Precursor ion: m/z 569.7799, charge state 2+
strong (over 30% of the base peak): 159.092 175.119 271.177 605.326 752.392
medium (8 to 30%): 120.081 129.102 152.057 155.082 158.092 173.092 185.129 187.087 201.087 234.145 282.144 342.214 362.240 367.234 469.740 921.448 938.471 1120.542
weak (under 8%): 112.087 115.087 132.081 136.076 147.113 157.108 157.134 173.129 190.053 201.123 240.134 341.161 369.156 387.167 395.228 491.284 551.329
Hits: {"EAWFNEKSK": "99%"}
Modifications: none | Monoisotopic mass: 1137.5455 Da | Mass error: -0.2 ppm | Share of listed intensity explained: 49% | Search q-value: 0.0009 | Source protein: Keratin, type I cytoskeletal 10 (KRT10, P13645) | Taxon: Homo sapiens | Precursor neutral mass: 1137.545 Da | Cleavage: one end was not made by the enzyme | Residues the ladder does not order: E1-A2
Matched peaks: 120.081: imm(F); 129.102: y1-H2O; 147.113: y1; 159.092: imm(W); 173.092: a2; 201.087: b2; 234.145: y2; 362.240: y3; 369.156: b3-H2O; 387.167: b3; 469.740: y7²⁺; 491.284: y4; 605.326: y5; 752.392: y6; 921.448: y7-NH3; 938.471: y7

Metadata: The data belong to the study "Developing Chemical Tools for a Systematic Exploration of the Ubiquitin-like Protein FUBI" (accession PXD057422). The sample analysed here came from Homo sapiens. Sample details: strain: HEK293T; material: cell lysate pulldown; extract: neutravidin affinity pulldown. Protein digestion was performed with trypsin. Tandem mass spectra were obtained on Orbitrap Exploris 480. Charge deconvolution was applied to those fragments whose charge was readable.